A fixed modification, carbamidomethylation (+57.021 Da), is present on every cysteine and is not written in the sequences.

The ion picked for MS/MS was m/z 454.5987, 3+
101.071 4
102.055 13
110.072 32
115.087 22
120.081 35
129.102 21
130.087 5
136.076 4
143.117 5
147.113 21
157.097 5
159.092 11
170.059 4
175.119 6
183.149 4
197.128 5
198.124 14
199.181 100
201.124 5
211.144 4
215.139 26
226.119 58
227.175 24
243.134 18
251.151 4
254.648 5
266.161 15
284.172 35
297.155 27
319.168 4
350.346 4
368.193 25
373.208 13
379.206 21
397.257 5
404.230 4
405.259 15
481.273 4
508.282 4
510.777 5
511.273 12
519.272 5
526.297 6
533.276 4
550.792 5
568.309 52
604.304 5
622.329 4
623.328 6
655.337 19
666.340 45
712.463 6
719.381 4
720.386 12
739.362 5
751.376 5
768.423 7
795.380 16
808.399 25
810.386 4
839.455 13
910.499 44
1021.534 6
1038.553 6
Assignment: ILPQAALEEIHK (confidence 99%)
PTMs: none | Elemental formula: C62H104N16O18 | Share of listed intensity explained: 70% | Species: Homo sapiens | Precursor neutral mass: 1360.774 Da | Residues the ladder does not order: none
What each peak is: immonium Q (101.071), immonium E (102.055), immonium H (110.072), y1-H2O (129.102), y1-NH3 (130.087), y1 (147.113), internal LP-CO (183.149), internal PQ-CO (198.124), a2 (199.181), internal LP (211.144), internal LE-CO (215.139), internal PQ (226.119), b2 (227.175), internal LE (243.134), internal IH (251.151), y4-H2O²⁺ (254.648), y2-H2O (266.161), y2 (284.172), internal PQA (297.155), y5-H2O²⁺ (319.168), internal PQAA (368.193), y10³⁺ (379.206), y3 (397.257), internal PQAAL (481.273), y4-H2O (508.282), y9-H2O²⁺ (510.777), y9-NH3²⁺ (511.273), y4 (526.297), y10²⁺ (568.309), y5 (655.337), y6 (768.423), y7 (839.455), y8 (910.499), y9-NH3 (1021.534), y9 (1038.553)

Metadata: The sample was prepared from Homo sapiens. Note that fragmentation was by HCD.